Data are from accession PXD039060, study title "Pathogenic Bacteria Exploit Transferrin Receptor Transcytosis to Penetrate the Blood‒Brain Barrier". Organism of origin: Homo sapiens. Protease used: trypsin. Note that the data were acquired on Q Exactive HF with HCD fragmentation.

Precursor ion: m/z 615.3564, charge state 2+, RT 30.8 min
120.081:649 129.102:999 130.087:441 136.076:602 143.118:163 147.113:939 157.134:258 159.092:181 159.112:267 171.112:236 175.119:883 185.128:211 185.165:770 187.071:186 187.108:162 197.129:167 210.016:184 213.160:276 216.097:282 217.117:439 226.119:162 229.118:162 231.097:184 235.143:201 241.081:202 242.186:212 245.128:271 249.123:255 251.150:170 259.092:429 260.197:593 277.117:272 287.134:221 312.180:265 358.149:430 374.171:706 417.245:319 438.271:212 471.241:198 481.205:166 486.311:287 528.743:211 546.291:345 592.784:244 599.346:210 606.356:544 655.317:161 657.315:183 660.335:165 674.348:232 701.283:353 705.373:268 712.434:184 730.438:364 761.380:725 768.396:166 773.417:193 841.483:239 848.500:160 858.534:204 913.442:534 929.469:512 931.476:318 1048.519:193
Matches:
1. EELKEELVLK [99%]
Precursor mass error: +5.5 ppm | Share of listed intensity explained: 27% | Bonds covered: 5 of 9 | From protein: Transport and Golgi organization protein 1 homolog (MIA3, Q5JRA6) | Position in protein: 616-625 | Species: Homo sapiens | Measured neutral mass: 1228.698 Da | Order not fixed by the main ion series: E5-V8
Peaks accounted for: 147.113 y1, 260.197 y2, 730.438 y6, 858.534 y7, 486.311 y8++, 259.092 b2, 129.102 y1-H2O, 130.087 y1-NH3, 242.186 y2-H2O, 712.434 y6-H2O, 241.081 b2-H2O, 231.097 a2, 606.356 prec-H2O++
Probably co-isolated: IVYGHLDDPASQEIER (3+), giving 175.119 y1, 213.160 b2, 417.245 y3, 546.291 y4, 674.348 y5, 761.380 y6, 913.442 b8, 929.469 y8